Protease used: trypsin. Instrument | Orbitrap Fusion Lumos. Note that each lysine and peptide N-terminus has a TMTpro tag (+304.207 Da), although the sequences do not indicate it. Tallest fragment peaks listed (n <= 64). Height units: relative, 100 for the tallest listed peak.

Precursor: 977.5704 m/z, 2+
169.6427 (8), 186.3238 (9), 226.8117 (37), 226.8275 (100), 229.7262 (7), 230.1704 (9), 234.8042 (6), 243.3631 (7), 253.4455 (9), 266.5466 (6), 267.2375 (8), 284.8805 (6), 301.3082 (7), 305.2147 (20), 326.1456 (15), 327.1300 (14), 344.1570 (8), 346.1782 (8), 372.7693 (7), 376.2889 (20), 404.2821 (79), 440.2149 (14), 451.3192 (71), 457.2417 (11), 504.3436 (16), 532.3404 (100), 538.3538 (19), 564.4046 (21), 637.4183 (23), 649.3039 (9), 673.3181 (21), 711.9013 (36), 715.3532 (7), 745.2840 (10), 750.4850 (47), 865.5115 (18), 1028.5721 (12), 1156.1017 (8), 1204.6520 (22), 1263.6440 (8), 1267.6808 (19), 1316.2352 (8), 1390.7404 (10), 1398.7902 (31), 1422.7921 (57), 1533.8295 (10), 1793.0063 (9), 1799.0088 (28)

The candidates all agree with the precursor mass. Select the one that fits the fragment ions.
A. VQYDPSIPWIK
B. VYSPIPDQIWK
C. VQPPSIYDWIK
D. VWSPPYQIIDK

Candidate C: VQPPSIYDWIK. Matched b and y ions by option: 9 for A, 4 for B, 11 for C and 2 for D.

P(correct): 99%
Fragment annotation:
* 305.2147 = intact tag
* 376.2889 = a_1
* 404.2821 = b_1
* 451.3192 = y_1
* 504.3436 = a_2
* 532.3404 = b_2
* 564.4046 = y_2
* 673.3181 = int. PPSIYD
* 711.9013 = y_9^2+
* 750.4850 = y_3
* 865.5115 = y_4
* 1028.5721 = y_5
* 1204.6520 = b_8
* 1390.7404 = b_9
* 1422.7921 = y_9
* 1533.8295 = y_10-NH3